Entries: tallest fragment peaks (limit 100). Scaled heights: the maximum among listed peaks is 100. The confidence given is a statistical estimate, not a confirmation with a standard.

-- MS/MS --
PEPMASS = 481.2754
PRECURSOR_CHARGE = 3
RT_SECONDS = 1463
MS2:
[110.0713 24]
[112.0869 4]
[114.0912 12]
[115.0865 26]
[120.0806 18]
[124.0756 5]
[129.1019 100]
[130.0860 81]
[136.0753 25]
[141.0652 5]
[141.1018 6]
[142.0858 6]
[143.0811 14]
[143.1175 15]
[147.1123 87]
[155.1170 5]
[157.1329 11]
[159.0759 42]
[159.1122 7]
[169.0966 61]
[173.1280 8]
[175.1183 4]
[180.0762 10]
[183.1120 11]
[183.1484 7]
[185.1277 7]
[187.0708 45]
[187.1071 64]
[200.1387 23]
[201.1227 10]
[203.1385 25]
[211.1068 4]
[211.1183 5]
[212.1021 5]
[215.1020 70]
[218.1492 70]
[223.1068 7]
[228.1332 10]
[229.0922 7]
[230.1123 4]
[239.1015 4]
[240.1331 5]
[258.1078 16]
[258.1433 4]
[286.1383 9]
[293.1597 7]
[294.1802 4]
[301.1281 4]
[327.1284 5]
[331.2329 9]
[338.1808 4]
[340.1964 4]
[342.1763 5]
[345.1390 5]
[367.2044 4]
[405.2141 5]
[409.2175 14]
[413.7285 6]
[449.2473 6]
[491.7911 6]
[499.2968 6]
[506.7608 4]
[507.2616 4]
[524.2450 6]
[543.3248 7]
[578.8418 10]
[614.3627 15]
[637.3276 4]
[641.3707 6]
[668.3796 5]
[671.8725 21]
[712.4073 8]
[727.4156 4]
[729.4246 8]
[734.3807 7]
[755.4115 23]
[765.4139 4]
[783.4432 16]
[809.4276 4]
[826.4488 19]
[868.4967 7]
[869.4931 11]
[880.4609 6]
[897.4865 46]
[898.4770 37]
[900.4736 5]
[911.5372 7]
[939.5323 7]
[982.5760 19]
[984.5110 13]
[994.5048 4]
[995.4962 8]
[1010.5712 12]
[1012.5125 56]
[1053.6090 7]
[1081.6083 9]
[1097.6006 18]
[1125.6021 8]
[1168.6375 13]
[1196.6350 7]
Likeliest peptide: VDAASLRGLNNLAK 99%
Molecular formula: C61H108N20O20; Precursor mass error: -0.4 ppm; Bonds covered: 8 of 13; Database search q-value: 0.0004; Neutral mass: 1440.804 Da; Order not fixed by the main ion series: S5-R7, G8-N11
Peak labels:
ion	m/z
immonium R-NH3	112.0869
y(1)-H2O	129.1019
y(1)-NH3	130.0860
y(1)	147.1123
a(2)	187.1071
y(2)-H2O	200.1387
y(2)-NH3	201.1227
internal AAS-H2O	212.1021
b(2)	215.1020
y(2)	218.1492
internal AAS	230.1123
internal DAA	258.1078
a(3)	258.1433
b(3)	286.1383
y(3)	331.2329
internal LNN	342.1763
internal DAAS	345.1390
y(10)++	543.3248
y(11)++	578.8418
y(12)++	614.3627
y(13)++	671.8725
y(7)	729.4246
y(8)-NH3	868.4967

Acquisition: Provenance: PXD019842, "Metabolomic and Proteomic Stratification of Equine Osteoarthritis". The sample derives from Equus caballus. Sample details: material: synovial fluid; extract: ProteoMiner depleted. The digesting enzyme was trypsin. Run on Q Exactive.